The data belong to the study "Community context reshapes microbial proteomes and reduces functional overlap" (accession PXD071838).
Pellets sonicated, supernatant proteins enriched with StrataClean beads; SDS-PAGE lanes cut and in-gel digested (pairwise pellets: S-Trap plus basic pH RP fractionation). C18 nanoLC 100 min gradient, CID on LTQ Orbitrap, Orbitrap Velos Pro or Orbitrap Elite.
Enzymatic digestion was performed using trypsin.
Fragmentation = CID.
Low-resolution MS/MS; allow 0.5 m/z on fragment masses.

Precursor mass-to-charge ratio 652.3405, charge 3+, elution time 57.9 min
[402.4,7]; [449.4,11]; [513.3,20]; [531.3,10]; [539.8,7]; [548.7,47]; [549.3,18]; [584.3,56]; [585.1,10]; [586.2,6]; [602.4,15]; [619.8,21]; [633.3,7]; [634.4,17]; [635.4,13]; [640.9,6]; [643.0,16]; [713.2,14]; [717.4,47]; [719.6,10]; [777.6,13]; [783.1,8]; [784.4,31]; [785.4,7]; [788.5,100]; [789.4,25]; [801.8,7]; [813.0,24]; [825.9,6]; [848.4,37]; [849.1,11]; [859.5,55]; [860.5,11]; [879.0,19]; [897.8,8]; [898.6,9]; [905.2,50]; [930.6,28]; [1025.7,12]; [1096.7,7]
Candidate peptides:
1. VVAENAAELQAAADAEAAIK [0.99]
Precursor mass error: -0.5 ppm
Intensity explained: 82%
Bonds covered: 13 of 19
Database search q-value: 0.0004
Organism: Xylanibacter ruminicola
Precursor neutral mass: 1954.000 Da
Order not shown by the fragments: A3-E8
Ions assigned: y4 = 402.4; y5 = 531.3; y6 = 602.4; y7 = 717.4; y8 = 788.5; y9 = 859.5; y10 = 930.6; y18²⁺ = 879.0; b8 = 784.4; b9²⁺ = 449.4; b10 = 1025.7; b11 = 1096.7; b11²⁺ = 548.7; b13²⁺ = 619.8; b16²⁺ = 777.6; b17²⁺ = 813.0; b18²⁺ = 848.4; b19²⁺ = 905.2; b11-H2O²⁺ = 539.8; b5 or b10²⁺ = 513.3; b6 or b12²⁺ = 584.3; b15²⁺ or y15-H2O²⁺ = 713.2; b8 iso1 = 785.4; y8 iso1 = 789.4; y9 iso1 = 860.5